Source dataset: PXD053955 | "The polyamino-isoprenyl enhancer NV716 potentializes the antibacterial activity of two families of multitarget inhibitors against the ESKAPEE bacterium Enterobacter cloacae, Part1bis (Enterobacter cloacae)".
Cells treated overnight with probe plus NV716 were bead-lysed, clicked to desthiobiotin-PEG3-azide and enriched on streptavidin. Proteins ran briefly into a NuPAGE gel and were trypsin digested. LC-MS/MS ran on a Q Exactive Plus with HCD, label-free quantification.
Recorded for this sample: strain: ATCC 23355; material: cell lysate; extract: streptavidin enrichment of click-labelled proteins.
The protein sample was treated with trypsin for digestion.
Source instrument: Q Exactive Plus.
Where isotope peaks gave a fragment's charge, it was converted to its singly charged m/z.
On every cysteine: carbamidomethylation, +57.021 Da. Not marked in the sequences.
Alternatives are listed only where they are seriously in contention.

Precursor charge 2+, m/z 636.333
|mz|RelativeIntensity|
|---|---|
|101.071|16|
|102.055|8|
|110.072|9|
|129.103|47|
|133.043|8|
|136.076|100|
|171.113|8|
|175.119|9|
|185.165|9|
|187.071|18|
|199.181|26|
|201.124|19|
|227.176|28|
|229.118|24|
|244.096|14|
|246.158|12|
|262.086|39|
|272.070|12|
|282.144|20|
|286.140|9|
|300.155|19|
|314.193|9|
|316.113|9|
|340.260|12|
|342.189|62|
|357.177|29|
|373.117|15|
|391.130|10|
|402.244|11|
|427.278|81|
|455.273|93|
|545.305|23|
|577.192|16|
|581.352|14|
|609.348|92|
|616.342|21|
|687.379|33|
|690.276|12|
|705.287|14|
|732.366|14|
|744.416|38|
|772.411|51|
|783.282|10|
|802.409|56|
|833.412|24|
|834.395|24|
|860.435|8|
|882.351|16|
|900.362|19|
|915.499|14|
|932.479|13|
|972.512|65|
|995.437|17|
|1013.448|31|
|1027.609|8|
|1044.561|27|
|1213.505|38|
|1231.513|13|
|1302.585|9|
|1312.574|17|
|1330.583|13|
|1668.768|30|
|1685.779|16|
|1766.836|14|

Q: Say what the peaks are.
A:
175.119,y1
246.158,y2
545.305,y5
616.342,y6
687.379,y7
802.409,y8
915.499,y9
972.512,y10
187.071,b2
300.155,b3
357.177,b4
282.144,b3-H2O
102.055,Imm-E

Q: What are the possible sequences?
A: ADIGLDAAGIEAR
Confidence in the match: almost certain

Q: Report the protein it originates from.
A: 1-deoxy-D-xylulose-5-phosphate synthase (dxs, A0A7H8UK15), residues 602 to 614.

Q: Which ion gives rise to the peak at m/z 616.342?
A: m/z 616.342: y6, the last 6 residues (AGIEAR), charge 1+.

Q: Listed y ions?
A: y1, y2, y5, y6, y7, y8, y9 and y10.

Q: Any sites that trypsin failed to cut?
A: Missed cleavages: none.